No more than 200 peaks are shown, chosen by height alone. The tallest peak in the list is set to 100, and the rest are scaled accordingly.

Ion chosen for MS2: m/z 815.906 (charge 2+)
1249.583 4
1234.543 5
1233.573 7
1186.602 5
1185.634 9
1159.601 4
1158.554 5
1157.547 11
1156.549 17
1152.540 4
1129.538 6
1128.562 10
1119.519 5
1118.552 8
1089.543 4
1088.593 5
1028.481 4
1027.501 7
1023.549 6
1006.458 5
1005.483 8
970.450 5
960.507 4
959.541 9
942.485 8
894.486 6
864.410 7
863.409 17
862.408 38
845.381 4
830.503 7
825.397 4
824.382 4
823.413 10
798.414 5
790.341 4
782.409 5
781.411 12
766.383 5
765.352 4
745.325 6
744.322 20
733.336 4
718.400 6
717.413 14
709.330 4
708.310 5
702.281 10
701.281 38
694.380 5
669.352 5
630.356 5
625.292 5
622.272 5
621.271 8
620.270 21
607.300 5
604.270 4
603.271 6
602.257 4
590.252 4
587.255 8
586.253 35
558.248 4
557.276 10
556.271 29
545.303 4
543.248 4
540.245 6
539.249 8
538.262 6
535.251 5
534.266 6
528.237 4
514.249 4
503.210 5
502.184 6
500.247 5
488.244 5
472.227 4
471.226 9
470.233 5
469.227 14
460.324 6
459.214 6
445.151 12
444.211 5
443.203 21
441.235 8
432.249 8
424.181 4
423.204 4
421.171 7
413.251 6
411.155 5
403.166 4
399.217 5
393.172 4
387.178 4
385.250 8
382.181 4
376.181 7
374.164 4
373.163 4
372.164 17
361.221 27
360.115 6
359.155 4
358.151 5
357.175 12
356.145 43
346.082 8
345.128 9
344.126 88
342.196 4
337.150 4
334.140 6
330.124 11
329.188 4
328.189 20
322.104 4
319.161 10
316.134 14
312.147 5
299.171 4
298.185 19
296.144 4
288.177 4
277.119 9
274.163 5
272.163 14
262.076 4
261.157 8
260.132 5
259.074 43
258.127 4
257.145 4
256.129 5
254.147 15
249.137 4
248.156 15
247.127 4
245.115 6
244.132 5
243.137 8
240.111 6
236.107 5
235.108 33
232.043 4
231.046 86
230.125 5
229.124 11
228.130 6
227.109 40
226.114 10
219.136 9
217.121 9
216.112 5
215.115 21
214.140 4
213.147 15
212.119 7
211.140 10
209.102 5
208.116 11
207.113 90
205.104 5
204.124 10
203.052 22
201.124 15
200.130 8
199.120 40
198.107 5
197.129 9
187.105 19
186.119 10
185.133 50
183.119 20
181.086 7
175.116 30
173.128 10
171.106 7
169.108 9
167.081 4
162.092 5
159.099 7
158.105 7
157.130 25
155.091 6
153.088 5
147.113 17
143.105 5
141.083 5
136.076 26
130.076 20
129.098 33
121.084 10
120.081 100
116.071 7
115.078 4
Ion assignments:
  147.113 y1 +K
  248.156 y2 +T
  694.380 y6
  781.411 y7 +S
  894.486 y8 +I
  1023.549 y9 +E
  235.108 b2 +SF
  382.181 b3 +F
  717.413 y7-CH4SO
  830.503 y8-CH4SO
  959.541 y9-CH4SO
  1185.634 y11-CH4SO
  590.252 b5-H2O
  1006.458 b9-H2O
  207.113 a2
  120.081 immonium F
  121.084 immonium F 13C
  208.116 a2 13C
  782.409 y7 13C
Call: SFFPEEISSM(ox)VLTK
Reliability: 0.90
Matched intensity: 16%; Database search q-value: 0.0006; Order taken from the database: S1-F2, P4-E5, S9-L12

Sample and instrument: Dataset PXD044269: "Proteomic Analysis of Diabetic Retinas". Sample origin: Mus musculus. Sample details: strain: C57BL/6J; material: retina; extract: global proteome (no glycan enrichment). Enzyme: trypsin. Acquisition instrument: LTQ Orbitrap Velos.